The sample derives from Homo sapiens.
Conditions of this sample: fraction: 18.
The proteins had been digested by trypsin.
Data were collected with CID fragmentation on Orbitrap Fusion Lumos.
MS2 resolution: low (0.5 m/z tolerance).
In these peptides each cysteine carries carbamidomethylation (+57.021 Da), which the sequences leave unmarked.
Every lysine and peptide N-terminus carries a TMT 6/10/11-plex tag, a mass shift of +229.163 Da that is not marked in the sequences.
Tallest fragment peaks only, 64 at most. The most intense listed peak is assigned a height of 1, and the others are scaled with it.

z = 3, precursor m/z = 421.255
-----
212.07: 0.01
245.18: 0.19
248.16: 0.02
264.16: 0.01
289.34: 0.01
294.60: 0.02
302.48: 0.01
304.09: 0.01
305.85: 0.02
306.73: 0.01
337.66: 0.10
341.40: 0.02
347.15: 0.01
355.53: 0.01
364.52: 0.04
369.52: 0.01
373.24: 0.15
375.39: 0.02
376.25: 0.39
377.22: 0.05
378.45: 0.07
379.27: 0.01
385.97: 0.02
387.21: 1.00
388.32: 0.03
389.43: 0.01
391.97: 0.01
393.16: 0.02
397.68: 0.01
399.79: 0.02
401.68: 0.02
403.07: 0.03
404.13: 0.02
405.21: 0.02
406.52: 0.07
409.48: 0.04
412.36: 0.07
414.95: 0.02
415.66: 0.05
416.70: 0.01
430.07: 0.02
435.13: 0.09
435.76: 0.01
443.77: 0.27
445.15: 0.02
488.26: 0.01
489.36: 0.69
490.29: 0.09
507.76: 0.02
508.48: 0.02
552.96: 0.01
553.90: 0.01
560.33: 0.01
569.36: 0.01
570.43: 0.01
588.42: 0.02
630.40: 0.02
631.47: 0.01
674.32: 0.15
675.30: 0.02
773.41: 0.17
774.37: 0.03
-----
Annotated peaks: 387.21 b5++ | 489.36 y2 | 376.25 y1 | 443.77 b6++ | 245.18 y2++ | 773.41 b5 | 674.32 b4 | 337.66 b4++ | 490.29 y2 13C | 435.13 b6-H2O++ or b6-NH3++ | 377.22 y1 13C | 409.48 y5++ | 774.37 b5 13C | 675.30 b4 13C | 445.15 b2
Interpretation: SQDNVIK - 95%
Modifications: only the fixed ones | Backbone bonds with an ion: 4 of 6 | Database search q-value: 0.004 | Organism: Homo sapiens | Neutral mass: 1260.743 Da | Order taken from the database: S1-Q2, D3-N4